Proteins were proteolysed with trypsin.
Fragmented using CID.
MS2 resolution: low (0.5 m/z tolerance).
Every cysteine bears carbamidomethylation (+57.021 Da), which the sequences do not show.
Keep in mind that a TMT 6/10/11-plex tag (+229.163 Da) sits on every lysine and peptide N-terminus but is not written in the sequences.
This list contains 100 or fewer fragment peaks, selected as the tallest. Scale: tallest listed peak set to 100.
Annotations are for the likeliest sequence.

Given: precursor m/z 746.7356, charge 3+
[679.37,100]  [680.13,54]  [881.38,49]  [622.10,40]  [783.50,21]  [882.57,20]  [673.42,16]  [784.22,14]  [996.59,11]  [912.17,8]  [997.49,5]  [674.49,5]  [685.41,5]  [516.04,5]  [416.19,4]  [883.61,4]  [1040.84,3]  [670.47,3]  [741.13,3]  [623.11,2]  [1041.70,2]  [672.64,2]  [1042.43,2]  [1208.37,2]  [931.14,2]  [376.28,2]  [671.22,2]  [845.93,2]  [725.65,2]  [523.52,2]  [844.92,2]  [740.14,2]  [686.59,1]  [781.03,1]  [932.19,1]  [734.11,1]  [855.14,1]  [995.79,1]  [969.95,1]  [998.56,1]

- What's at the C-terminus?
  Lysine, written K.

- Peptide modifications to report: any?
  The answer is no.

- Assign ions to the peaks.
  {"670.47": "y3+", "784.22": "y4+", "881.38": "y5+", "996.59": "y6+", "1208.37": "y8+", "783.50": "y9++", "912.17": "y12++", "416.19": "b2+", "673.42": "b5+", "516.04": "b6++", "622.10": "b8++", "679.37": "b9++", "674.49": "b5+ 13C", "882.57": "y5+ 13C", "997.49": "y6+ 13C"}

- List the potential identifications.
  ADAADKPDDPNFFK (prob. 0.99)

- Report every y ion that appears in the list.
  y3, y4, y5, y6, y8, y9 and y12.

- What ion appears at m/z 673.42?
  Assignment for m/z 673.42: b5+, i.e. the first 5 residues (ADAAD), charge 1+.